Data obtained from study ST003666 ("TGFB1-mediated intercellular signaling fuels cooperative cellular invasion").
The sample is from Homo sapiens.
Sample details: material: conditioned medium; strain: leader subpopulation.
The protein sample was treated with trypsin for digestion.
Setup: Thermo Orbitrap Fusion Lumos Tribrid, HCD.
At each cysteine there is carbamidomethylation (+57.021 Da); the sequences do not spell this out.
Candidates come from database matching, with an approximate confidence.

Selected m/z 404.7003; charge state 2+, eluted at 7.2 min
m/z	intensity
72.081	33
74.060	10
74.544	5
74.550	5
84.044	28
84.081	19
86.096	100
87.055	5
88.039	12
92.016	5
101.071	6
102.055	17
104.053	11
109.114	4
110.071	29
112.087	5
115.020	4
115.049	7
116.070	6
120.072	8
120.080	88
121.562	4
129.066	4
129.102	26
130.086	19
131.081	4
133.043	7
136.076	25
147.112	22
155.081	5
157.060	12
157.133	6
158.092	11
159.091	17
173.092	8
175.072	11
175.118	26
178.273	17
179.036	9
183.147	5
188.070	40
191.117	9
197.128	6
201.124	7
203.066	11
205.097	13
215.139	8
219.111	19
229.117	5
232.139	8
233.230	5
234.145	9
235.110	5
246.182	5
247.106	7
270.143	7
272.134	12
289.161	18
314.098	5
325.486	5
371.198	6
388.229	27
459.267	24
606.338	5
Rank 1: SDFAVGGR, 0.99
Modifications: none
Chemical formula: C34H53N11O12
Mass error: -1.8 ppm
Bonds covered: 6 of 7
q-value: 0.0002
From protein: Laminin subunit gamma-1 (LAMC1, P11047)
Location: 278-285
Protein's organism: Homo sapiens
Order taken from the database: S1-D2
Peak assignments:
120.08 → immonium F
72.08 → immonium V
388.23 → y4
175.12 → y1
459.27 → y5
289.16 → y3
272.13 → y3-17
88.04 → immonium D
203.07 → b2
175.07 → a2
158.09 → y1-17
232.14 → y2
606.34 → y6
112.09 → immonium R-17